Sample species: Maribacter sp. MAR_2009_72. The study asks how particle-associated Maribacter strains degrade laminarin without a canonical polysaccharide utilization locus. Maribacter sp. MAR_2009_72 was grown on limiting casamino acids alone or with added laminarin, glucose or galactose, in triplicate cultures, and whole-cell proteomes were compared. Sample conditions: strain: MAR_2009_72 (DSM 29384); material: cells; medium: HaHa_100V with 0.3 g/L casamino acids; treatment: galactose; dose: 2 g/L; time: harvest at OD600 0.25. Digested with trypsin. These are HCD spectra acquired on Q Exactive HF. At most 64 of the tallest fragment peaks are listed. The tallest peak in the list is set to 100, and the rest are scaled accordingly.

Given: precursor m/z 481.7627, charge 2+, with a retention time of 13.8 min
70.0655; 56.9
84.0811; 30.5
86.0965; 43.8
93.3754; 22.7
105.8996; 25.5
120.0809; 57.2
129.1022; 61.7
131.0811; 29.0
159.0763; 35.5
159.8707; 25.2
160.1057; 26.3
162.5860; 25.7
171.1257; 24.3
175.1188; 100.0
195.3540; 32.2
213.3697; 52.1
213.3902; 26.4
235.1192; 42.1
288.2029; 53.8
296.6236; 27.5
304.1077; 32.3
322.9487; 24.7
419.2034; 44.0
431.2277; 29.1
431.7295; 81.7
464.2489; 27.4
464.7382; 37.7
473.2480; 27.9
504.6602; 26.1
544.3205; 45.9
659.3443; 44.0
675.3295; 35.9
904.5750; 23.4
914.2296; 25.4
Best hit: FRN(+0.98)QQIR
P(correct): 95%
Precursor mass error: +1.5 ppm
Backbone bonds with an ion: 4 of 6
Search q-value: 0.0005
Fragment assignments:
ion	m/z
immonium L/I	86.0965
immonium F	120.0809
y1	175.1188
y2	288.2029
b3	419.2034
precursor-NH3(2+)	473.2480
y4	544.3205
y5	659.3443